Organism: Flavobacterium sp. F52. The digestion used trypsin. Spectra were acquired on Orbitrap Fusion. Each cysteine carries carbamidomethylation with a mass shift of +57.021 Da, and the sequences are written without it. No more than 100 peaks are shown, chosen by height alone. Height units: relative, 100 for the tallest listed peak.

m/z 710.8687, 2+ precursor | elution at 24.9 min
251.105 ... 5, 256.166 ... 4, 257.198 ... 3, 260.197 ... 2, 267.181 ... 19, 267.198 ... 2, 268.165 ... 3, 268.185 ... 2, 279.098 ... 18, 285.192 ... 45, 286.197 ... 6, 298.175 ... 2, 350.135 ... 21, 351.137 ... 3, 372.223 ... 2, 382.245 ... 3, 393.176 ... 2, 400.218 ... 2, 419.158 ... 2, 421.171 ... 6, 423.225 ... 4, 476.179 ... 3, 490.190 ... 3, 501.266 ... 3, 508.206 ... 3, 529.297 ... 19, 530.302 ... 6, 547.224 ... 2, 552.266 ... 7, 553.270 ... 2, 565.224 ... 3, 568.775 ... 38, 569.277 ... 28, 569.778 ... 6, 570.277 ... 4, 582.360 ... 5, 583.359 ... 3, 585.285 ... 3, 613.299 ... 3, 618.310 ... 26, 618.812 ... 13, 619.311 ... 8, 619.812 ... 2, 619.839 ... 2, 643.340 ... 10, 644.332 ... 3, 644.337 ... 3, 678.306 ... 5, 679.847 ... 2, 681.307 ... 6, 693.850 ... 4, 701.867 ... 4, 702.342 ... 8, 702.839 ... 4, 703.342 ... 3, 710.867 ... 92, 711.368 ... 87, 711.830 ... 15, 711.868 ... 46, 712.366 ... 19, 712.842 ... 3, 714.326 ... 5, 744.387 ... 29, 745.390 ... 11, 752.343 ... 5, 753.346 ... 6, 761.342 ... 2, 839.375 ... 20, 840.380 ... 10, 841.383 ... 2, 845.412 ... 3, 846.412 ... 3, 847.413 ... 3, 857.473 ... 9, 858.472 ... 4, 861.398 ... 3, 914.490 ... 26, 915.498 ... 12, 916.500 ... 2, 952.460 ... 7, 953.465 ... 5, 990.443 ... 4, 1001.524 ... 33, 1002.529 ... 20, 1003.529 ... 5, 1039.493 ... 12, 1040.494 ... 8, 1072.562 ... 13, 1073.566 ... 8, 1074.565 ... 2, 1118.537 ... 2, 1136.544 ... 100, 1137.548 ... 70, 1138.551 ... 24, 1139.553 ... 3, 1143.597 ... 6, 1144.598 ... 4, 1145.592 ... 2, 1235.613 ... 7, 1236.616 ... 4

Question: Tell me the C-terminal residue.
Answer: Lysine (K).

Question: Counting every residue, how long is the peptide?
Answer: 13 amino acid residues.

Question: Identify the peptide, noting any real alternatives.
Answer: GKVPSISAEEFEK [very strong, 99%]

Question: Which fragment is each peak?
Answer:
y3+: 423.23
y4+: 552.27
y5+: 681.31
y6+: 752.34
y7+: 839.38
y8+: 952.46
y9+: 1039.49
y10+: 1136.54
y10++: 568.78
y11+: 1235.61
y11++: 618.31
b3+: 285.19
b4+: 382.25
b6+: 582.36
y10-H2O+: 1118.54
b3-H2O+: 267.18
b3-NH3+: 268.17
a3+: 257.20
prec-H2O++: 701.87
prec++: 710.87
PSI internal: 298.18
PSISAE internal: 585.29
b3-H2O+ M+1: 268.19
b3+ M+1: 286.20
y4+ M+1: 553.27
y10++ M+1: 569.28
y10++ M+2: 569.78
y10++ M+3: 570.28
b6+ M+1: 583.36
y11++ M+1: 618.81
y11++ M+2: 619.31
y11++ M+3: 619.81
prec++ M+1: 711.37
prec++ M+2: 711.87
prec++ M+3: 712.37
y7+ M+1: 840.38
y7+ M+2: 841.38
y8+ M+1: 953.47
y9+ M+1: 1040.49
y10+ M+1: 1137.55
y10+ M+2: 1138.55
y10+ M+3: 1139.55
y11+ M+1: 1236.62
Probably mixed in: YDAASGITNPGDLK/2 at m/z 711.35, with y2+ 260.20, b2+ 279.10, b3+ 350.14, b4+ 421.17, b5+ 508.21, y5+ 529.30, b6+ 565.22, y6+ 643.34, b7+ 678.31, y7+ 744.39, y8+ 857.47, y9+ 914.49, y10+ 1001.52, y11+ 1072.56, y12+ 1143.60